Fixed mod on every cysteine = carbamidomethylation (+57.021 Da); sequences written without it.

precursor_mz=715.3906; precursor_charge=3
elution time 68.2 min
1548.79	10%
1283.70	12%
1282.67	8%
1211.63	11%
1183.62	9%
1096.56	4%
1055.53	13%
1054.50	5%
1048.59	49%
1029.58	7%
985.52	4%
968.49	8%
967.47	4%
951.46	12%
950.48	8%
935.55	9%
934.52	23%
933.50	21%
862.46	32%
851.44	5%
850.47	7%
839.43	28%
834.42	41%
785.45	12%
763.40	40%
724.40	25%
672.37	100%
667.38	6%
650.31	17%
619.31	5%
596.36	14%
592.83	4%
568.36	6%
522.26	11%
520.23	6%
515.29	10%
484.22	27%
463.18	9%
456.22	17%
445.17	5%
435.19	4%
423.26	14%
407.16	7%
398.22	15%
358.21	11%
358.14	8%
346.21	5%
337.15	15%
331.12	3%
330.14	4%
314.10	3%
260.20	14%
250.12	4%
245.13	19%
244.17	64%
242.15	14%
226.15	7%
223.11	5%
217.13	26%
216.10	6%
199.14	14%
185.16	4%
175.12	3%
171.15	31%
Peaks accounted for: a2 = 171.15, b2 = 199.14, y2-18 = 226.15, y2 = 244.17, b3 = 346.21, internal-FLH = 398.22, internal-QYD = 407.16, y4 = 522.26, a5 = 568.36, b5 = 596.36, y5 = 650.31, y6 = 763.40, y14-18(2+) = 834.42, y7 = 862.46, y8 = 933.50, b9 = 1048.59, y9 = 1096.56, b10 = 1211.63, b11 = 1282.67, y13 = 1548.79
Possible peptides:
#1 VVFLHPLQNYAVIQYDPK	99%
Modified residues: none
Chemical formula: C103H154N24O26
Theoretical neutral mass: 2143.1466 Da
Precursor error: +1.6 ppm
Bond coverage: 10 of 17
Source protein: Pro-apoptotic serine protease NMA111 (SMACR_12614, A0A8S8ZTL7)
Taxon: Sordaria macrospora
Stretches of unproven order: L4-H5, P6-N9, Y15-D16, P17-K18

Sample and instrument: The sample is from Sordaria macrospora. The protein sample was treated with trypsin for digestion.